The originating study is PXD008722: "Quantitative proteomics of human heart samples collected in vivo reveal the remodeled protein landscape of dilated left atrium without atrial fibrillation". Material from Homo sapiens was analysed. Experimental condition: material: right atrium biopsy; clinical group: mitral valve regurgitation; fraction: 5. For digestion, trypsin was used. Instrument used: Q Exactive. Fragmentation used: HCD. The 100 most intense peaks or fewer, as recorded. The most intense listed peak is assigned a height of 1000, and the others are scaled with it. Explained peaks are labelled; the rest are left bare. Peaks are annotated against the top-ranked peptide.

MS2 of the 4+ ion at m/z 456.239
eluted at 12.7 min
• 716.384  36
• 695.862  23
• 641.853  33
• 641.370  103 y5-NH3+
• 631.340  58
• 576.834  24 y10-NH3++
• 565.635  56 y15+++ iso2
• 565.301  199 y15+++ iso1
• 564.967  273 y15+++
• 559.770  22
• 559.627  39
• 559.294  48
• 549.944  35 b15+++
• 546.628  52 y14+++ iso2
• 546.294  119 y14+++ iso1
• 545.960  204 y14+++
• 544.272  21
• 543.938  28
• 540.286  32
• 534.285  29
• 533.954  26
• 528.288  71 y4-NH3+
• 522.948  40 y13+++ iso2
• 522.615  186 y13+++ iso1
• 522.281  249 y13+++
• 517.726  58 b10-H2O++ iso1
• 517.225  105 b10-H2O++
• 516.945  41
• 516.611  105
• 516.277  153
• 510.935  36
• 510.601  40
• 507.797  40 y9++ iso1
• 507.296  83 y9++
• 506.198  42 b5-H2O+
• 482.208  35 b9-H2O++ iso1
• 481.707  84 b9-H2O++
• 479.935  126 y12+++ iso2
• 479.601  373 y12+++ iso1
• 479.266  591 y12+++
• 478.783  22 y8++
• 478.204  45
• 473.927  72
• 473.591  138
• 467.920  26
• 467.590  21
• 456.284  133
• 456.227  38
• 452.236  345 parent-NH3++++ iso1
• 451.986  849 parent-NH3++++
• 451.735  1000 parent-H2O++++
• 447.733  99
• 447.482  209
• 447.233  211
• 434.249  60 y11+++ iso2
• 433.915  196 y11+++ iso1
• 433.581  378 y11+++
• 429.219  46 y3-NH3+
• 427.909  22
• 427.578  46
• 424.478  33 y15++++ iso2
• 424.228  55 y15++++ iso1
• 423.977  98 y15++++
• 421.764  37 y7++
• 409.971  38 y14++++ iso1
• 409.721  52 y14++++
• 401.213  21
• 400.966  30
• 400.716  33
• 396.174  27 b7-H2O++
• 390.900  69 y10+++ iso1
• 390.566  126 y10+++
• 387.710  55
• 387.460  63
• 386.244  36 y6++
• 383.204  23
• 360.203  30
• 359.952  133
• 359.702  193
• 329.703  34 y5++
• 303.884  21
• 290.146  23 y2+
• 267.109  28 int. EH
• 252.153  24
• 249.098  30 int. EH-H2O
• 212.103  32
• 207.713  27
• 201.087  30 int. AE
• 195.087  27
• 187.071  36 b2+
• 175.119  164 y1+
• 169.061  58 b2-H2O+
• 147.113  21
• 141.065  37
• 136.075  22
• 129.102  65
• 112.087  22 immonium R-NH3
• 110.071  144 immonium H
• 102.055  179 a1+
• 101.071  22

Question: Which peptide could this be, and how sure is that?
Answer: EGAEHERGNAILVRDR, very strong, 99%